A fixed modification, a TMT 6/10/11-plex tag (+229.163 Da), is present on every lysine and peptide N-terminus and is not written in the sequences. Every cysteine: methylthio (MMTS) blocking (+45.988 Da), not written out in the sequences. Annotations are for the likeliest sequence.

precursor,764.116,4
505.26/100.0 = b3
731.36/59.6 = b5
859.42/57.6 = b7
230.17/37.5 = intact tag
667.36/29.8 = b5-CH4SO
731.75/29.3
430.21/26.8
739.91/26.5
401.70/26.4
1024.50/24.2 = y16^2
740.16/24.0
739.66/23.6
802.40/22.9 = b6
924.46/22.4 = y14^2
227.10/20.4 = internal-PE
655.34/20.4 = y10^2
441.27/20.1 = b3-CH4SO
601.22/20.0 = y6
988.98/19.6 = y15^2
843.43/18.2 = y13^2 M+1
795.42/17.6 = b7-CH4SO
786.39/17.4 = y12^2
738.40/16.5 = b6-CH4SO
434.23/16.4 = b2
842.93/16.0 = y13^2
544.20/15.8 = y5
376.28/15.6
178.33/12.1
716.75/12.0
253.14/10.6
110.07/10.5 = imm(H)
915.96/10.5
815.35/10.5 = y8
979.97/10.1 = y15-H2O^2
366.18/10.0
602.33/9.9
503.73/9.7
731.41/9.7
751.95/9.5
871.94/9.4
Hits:
1. M[+15.9949]GAPEAGM[+15.9949]AEYLFDKHTLGHGDES (prob. 0.99)
Intensity explained: 69%
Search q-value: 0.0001
Species: Mus musculus
Measured neutral mass: 3052.435 Da
Order taken from the database: M1-G2, P4-E5, F13-D14, K15-H16, T17-L18, H20-S24

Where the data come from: The sample originates from Mus musculus. Conditions of this sample: strain: C57BL/6J; material: quadriceps muscle; extract: TiO2 phosphopeptide enrichment (acetyl-lysine flow-through); sex: male; mixed groups: young, aged, aged + Corylin, pooled reference. Digest: trypsin. Note that the instrument was Orbitrap Fusion Lumos.